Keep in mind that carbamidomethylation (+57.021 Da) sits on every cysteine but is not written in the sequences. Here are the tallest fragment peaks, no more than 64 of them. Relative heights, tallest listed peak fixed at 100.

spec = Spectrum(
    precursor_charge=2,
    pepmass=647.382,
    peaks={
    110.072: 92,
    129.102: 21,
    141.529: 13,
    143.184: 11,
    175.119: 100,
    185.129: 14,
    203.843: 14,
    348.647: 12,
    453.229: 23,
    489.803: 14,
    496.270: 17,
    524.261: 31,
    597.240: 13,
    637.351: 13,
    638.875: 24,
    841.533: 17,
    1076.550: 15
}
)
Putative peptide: LAMHAIAAAIRR [almost certain]
Modifications: none
Calculated monoisotopic mass: 1292.7499 Da
Share of listed intensity explained: 78%
Protein: Proteasome subunit beta (psmB2, A0A060HI51)
Organism: Nitrososphaera viennensis
Residues whose order the peaks leave open: L1-A2, A7-R11
Fragment ions: 110.072 -> Imm-H, 175.119 -> y1, 185.129 -> b2, 453.229 -> b4, 489.803 -> y9^2+, 496.270 -> a5, 524.261 -> b5, 637.351 -> b6, 638.875 -> precursor-NH3^2+, 841.533 -> y8

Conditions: Organism: Nitrososphaera viennensis EN76. The sample: strain: EN76; material: cells; treatment: copper limitation (TETA chelator); time: 13 days; extract: TRIzol protein extract. Enzyme: trypsin. Acquisition was done on Q Exactive Plus. Where isotope peaks gave a fragment's charge, it was converted to its singly charged m/z.